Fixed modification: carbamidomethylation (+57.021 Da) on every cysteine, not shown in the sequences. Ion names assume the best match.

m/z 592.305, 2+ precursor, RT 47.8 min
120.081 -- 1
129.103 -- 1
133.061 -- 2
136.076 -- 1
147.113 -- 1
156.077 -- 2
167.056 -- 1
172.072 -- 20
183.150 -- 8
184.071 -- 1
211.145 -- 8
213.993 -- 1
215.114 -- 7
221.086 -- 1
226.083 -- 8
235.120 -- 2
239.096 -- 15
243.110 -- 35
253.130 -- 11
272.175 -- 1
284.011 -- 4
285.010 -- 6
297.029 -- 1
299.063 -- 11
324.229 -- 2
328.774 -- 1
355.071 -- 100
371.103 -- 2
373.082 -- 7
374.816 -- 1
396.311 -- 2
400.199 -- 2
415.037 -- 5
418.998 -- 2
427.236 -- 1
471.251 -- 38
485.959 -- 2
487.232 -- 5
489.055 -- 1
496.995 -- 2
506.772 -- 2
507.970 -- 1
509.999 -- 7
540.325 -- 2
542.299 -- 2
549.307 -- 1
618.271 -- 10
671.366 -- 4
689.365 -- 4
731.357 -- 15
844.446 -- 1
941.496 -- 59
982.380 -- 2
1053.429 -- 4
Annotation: 156.08: y1 | 253.13: y2 | 400.20: y3 | 487.23: y4 | 618.27: y5 | 731.36: y6 | 844.45: y7 | 941.50: y8 | 471.25: y8^2+ | 506.77: y9^2+ | 172.07: b2 | 243.11: b3 | 235.12: y2-H2O | 226.08: b3-NH3 | 549.31: b6-NH3 | 215.11: a3 | 183.15: internal-PI-CO | 211.15: internal-PI | 324.23: internal-PII | 542.30: internal-PIIMS | 120.08: immonium F
Interpretation: NGAPIIMSFPH [0.99]
Calculated monoisotopic mass: 1182.5856 Da; Matched intensity: 54%; Protein match: Lysosome membrane protein 2 (SCARB2, Q14108); Residues: 331-341; Protein's organism: Homo sapiens

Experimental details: Sample origin: Homo sapiens. Fragmentation was done with HCD.